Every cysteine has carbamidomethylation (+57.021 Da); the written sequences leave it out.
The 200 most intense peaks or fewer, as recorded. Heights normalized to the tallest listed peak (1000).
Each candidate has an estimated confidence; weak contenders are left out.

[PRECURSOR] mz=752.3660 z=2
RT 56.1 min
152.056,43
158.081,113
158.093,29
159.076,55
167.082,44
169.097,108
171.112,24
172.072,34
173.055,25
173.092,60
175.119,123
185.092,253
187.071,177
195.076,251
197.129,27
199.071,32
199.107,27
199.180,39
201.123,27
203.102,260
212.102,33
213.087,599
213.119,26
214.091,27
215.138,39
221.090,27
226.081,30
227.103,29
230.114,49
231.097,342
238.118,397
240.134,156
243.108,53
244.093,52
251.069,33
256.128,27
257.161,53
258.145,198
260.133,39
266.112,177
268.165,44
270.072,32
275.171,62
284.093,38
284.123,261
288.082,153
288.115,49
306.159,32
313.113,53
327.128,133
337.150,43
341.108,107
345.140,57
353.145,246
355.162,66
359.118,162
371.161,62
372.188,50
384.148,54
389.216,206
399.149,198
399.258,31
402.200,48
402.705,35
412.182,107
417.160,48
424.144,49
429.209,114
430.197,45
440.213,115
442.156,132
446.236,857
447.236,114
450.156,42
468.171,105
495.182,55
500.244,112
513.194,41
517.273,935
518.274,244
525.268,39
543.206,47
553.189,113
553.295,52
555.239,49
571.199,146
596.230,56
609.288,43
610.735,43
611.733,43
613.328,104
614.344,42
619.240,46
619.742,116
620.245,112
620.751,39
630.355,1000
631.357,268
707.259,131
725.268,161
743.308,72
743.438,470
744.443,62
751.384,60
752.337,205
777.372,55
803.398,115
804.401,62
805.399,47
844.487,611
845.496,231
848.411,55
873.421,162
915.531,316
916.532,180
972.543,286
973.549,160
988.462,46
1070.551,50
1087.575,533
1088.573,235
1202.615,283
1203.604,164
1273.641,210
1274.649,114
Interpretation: ETADN[Deamidated]GATILAGNQK
Match confidence: 98%
Modifications: deamidation on N5
Molecular formula: C61H102N18O26
Theoretical neutral mass: 1502.7213 Da
Precursor error: -2.5 ppm
Intensity explained: 63%
Backbone bonds with an ion: 11 of 14
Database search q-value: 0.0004
Protein match: Glycine--tRNA ligase beta subunit (glyS, Q5LTQ5)
Location: 302-316
Organism: Ruegeria pomeroyi
Measured neutral mass: 1502.717 Da
Assigned peaks:
159.076: int(AD-CO)
172.072: int(GN)
173.055: int(N[Deamidated]G)
173.092: int(TA)
187.071: int(AD)
197.129: int(TI-H2O)
203.102: a2
212.102: int(GAT-H2O)
213.087: b2-H2O
214.091: b2-H2O isotope
215.138: int(TI)
230.114: int(GAT)
231.097: b2
243.108: int(NQ)
244.093: int(N[Deamidated]GA)
257.161: y2-H2O
258.145: y2-NH3
275.171: y2
284.123: b3-H2O
288.082: int(DN[Deamidated]G)
345.140: int(N[Deamidated]GAT)
359.118: int(ADN[Deamidated]G)
372.188: y3-NH3
389.216: y3
399.149: b4-H2O
399.258: int(ATIL)
417.160: b4
429.209: y4-NH3
446.236: y4
447.236: y4 isotope
500.244: y5-NH3
517.273: y5
518.274: y5 isotope
571.199: b6-H2O
613.328: y6-NH3
630.355: y6
631.357: y6 isotope
743.438: y7
744.443: y7 isotope
844.487: y8
845.496: y8 isotope
915.531: y9
916.532: y9 isotope
972.543: y10
973.549: y10 isotope
1070.551: y11-NH3
1087.575: y11
1088.573: y11 isotope
1273.641: y13
1274.649: y13 isotope

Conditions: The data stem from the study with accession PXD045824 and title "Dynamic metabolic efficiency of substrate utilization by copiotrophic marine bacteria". Species listed for the study: Alteromonas macleodii and Ruegeria pomeroyi DSS-3. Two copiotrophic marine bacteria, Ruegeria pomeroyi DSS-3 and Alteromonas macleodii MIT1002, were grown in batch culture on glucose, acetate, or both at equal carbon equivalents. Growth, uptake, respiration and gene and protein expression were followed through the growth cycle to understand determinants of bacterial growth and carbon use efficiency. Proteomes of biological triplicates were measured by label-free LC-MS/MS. Sample conditions: strain: DSS-3; material: cells; medium: acetate. Digestion enzyme: trypsin. MS/MS acquired on Orbitrap Fusion.